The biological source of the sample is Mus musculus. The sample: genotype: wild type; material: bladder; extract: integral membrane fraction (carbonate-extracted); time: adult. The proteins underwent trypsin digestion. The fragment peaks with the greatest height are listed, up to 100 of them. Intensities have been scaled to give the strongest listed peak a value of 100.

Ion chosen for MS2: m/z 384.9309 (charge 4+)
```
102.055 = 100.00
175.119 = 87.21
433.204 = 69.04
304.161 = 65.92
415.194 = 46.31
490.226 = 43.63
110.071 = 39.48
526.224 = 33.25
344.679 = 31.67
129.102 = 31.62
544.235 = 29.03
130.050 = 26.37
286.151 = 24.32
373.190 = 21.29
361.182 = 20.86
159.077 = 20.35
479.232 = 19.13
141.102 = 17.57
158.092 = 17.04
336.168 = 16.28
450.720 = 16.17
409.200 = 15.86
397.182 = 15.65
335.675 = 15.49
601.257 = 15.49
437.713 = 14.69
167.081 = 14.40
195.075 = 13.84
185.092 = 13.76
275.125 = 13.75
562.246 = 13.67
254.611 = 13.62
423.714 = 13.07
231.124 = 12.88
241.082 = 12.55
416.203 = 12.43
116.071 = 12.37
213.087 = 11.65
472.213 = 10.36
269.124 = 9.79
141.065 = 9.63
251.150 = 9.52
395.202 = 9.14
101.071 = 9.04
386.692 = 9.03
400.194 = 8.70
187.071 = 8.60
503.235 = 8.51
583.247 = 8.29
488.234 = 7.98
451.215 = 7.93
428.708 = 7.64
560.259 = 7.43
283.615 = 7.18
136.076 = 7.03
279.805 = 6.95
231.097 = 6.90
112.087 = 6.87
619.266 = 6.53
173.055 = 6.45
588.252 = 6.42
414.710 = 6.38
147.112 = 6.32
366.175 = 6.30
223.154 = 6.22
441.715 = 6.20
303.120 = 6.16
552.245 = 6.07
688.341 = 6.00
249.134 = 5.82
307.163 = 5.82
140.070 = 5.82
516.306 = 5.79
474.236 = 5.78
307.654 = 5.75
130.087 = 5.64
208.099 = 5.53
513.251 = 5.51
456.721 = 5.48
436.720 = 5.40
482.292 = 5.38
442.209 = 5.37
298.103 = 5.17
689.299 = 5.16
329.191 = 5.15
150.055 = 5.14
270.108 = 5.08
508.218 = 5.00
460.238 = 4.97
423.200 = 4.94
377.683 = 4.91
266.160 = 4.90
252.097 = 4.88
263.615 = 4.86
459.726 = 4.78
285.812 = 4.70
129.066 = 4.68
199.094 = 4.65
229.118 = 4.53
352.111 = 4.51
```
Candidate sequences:
* KHH(cam)LDGETEEER, probability 55%
* KHHLD(cam)GETEEER, probability 10%
The doubt is over which residue is modified.
Peak labels for the leading candidate: 102.055: immonium E | 110.071: immonium H | 112.087: immonium R-NH3 | 158.092: y1-NH3 | 175.119: y1 | 208.099: y3-H2O(2+) | 266.160: b2 | 286.151: y2-H2O | 304.161: y2 | 335.675: b5-H2O(2+) | 336.168: b5-NH3(2+) | 344.679: b5(2+) | 373.190: b6(2+) | 415.194: y3-H2O | 423.200: H(cam)LD internal | 428.708: b7-H2O(2+) | 433.204: y3 | 437.713: b7(2+) | 460.238: b3 | 479.232: b8-H2O(2+) | 488.234: b8(2+) | 544.235: y4-H2O | 560.259: HH(cam)LD internal | 562.246: y4